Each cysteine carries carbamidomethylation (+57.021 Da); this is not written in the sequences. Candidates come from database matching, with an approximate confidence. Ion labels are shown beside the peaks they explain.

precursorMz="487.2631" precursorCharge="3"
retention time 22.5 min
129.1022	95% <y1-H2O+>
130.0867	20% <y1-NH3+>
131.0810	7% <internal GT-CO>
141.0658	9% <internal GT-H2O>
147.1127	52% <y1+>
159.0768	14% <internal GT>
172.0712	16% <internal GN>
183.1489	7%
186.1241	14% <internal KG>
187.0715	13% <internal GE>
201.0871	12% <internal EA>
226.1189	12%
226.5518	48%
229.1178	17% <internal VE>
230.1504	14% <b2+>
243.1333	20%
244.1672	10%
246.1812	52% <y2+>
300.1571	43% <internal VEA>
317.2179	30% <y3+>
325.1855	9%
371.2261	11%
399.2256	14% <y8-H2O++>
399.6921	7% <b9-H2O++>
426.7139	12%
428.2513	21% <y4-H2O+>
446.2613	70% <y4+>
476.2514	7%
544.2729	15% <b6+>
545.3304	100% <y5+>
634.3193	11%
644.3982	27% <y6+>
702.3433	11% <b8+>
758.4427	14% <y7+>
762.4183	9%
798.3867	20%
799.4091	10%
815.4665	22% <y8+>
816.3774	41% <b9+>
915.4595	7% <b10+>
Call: TKGEAGTGNVVEAVK (0.99)
Mods: none; Elemental formula: C61H106N18O23; Precursor mass error: -0.2 ppm; Explained intensity: 80%; Cleavages seen: 10 of 14; Neutral mass: 1458.767 Da; Order not shown by the fragments: T1-K2, G3-G6

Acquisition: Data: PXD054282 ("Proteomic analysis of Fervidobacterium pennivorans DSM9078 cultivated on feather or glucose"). The biological material was derived from Fervidobacterium pennivorans DSM 9078. Recorded for this sample: strain: DSM 9078; genome: CP003260. The digesting enzyme was trypsin. Run on Orbitrap Exploris 480.